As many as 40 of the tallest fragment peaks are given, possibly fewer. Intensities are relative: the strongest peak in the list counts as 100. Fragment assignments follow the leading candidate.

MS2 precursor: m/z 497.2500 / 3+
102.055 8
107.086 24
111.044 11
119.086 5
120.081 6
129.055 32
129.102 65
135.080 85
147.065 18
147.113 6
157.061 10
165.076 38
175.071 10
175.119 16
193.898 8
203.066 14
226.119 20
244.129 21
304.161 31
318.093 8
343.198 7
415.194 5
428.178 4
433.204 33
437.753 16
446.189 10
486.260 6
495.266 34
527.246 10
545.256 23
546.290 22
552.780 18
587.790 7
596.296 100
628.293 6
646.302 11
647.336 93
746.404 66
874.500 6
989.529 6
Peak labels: immonium E = 102.055, int SD-28 = 175.071, y1 = 175.119, int SD = 203.066, int DK = 244.129, y2 = 304.161, int SDD = 318.093, int DKV = 343.198, y3-18 = 415.194, y3 = 433.204, y7^2 = 437.753, int KSDD = 446.189, y8-18^2 = 486.260, y8^2 = 495.266, y4 = 546.290, y9^2 = 552.780, y10^2 = 596.296, y5 = 647.336, y6 = 746.404, y7 = 874.500, y8 = 989.529
Proposed sequence: (+42.01)-QKSDDKVTLEER
Reliability: fairly confident
Mods: acetylation on the N-terminus | Mass error: -9.3 ppm | Bond coverage: 10 of 11 | Source protein: Complement C3 (C3, P01024) | Protein's organism: Homo sapiens | Precursor neutral mass: 1488.728 Da

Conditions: Sampled organism(s): Homo sapiens. Conditions of this sample: material: blood plasma; clinical group: obesity; extract: undepleted plasma digest. Method used for fragmentation: HCD.